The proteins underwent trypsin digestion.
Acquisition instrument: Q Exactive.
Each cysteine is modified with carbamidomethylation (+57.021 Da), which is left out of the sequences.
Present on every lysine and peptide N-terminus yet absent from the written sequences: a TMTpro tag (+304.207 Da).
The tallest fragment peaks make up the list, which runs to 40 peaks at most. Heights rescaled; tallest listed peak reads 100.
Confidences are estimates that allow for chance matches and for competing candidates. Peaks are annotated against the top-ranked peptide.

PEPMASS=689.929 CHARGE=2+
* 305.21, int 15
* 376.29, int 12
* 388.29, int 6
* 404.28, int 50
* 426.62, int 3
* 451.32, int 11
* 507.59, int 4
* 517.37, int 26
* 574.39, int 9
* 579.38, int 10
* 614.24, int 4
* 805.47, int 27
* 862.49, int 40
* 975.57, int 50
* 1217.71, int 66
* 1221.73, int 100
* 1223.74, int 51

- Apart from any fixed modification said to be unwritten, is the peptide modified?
  No modification to report.

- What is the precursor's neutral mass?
  Mass (neutral) 1377.843 Da, computed as (m/z − 1.00728) × 2.

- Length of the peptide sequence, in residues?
  Peptide length = 7 residues.

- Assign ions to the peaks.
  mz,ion
451.32,y1 +K
579.38,y2 +Q
805.47,y4 +PE
862.49,y5 +G
975.57,y6 +L
404.28,b1 +V
517.37,b2 +L
574.39,b3 +G
376.29,a1
305.21,intact tag

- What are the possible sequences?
  VLGPEQK (almost certain, 99%)

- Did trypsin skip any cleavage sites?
  Zero.

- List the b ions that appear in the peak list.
  b1, b2 and b3.

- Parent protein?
  Natural resistance-associated macrophage protein 2 (SLC11A2, P49281), residues 2 to 8.

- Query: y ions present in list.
  y1, y2, y4, y5 and y6.